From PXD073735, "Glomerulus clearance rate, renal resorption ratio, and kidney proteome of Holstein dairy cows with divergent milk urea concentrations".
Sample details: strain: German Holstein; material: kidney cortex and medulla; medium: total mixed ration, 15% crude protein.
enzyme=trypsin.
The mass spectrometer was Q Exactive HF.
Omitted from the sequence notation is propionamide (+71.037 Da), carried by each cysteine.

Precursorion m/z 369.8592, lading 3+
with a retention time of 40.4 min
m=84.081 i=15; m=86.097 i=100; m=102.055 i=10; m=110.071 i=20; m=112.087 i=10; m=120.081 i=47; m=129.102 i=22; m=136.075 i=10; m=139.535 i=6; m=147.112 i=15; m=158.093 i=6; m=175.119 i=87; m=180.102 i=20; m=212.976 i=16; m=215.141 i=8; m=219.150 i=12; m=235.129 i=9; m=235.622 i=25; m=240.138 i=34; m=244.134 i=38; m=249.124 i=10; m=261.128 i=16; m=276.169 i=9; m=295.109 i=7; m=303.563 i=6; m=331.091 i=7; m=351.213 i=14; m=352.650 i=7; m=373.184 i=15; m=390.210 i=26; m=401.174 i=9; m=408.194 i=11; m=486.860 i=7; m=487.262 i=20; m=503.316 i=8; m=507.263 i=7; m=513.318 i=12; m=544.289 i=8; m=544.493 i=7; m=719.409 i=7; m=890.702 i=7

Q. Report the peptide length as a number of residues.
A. Peptide length = 10 residues.

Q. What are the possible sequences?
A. IM[Oxidation]FVGGPNTR, confident, 99%

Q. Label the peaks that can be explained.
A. {"86.097": "imm(L/I)", "175.119": "y1", "120.081": "imm(F)", "244.134": "y4²⁺", "390.210": "y3", "235.622": "y4-NH3²⁺", "487.262": "y4", "261.128": "b2", "373.184": "y3-NH3", "408.194": "b3", "112.087": "imm(R-NH3)", "276.169": "y2", "235.129": "y4-H2O²⁺", "544.289": "y5", "507.263": "b4", "295.109": "int M[Oxidation]F", "158.093": "y1-NH3"}

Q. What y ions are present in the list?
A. y1, y2, y3, y4 and y5.

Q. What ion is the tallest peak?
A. m/z 86.097, ion imm(L/I), the immonium ion of leucine or isoleucine.

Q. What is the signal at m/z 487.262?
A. The peak at m/z 487.262 is assigned to y4, which represents the last 4 residues (PNTR), charge 1+.

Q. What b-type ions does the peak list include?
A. b2, b3 and b4.